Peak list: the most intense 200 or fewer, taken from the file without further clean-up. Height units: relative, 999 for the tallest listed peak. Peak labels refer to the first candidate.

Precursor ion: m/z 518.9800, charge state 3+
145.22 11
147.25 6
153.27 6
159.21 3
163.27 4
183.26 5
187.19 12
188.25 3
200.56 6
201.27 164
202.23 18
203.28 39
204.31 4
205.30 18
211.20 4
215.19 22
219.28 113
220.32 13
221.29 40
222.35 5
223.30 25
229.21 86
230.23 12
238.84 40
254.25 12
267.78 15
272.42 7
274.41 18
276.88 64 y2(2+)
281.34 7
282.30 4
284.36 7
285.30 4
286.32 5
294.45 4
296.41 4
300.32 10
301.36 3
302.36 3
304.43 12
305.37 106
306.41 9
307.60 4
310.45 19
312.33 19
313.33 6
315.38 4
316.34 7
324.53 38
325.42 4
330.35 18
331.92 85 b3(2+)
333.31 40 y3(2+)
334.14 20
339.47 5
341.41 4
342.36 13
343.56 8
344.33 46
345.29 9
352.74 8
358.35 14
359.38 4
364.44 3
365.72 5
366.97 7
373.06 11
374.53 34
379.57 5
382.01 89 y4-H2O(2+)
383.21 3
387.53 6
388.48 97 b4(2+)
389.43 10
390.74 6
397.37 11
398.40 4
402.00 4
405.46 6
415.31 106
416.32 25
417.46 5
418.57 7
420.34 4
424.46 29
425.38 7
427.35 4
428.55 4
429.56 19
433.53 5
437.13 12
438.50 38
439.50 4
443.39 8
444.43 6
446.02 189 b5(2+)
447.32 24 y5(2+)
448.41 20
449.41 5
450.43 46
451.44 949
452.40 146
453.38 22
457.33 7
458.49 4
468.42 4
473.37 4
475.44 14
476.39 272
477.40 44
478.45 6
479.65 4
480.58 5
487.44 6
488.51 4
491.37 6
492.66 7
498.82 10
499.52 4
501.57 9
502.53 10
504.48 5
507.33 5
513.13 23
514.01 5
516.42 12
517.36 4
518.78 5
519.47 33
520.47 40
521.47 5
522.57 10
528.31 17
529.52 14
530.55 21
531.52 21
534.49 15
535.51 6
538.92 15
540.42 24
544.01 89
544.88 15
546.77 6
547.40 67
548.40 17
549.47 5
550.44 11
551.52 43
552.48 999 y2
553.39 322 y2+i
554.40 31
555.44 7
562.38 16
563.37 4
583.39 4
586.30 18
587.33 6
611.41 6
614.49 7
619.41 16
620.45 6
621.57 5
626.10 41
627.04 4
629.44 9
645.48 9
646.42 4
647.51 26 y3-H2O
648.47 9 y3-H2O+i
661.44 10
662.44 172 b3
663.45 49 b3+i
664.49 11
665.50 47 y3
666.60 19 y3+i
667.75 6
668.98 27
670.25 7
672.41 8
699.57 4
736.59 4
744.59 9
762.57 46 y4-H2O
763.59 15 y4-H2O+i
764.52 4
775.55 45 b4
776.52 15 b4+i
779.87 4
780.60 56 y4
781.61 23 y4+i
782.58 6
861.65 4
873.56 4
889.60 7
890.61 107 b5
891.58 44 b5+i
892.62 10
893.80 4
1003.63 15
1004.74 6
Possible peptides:
#1 [+304.2054]-M[+15.9949]PLLDIK[+304.2054]T, 85%
Mods: an iTRAQ 8-plex tag on the N-terminus, oxidation on M1 and an iTRAQ 8-plex tag on K7 | Chemical formula: C56[13C]14H123N15[15N]2O19S | Monoisotopic mass: 1553.9312 Da | Precursor mass error: -8.4 ppm | Cleavages seen: 4 of 7 | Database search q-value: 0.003

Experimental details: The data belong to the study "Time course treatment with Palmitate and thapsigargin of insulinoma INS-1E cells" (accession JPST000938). Sample organism: Rattus rattus. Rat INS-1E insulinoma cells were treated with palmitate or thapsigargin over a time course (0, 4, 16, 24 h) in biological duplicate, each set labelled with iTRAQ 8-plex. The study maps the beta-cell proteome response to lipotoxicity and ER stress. Recorded for this sample: material: INS-1E insulinoma cells; strain: INS-1E. For digestion, trypsin was used. Precursors were fragmented using CID; instrument: LTQ Orbitrap Velos. MS2 resolution: low (0.5 m/z tolerance).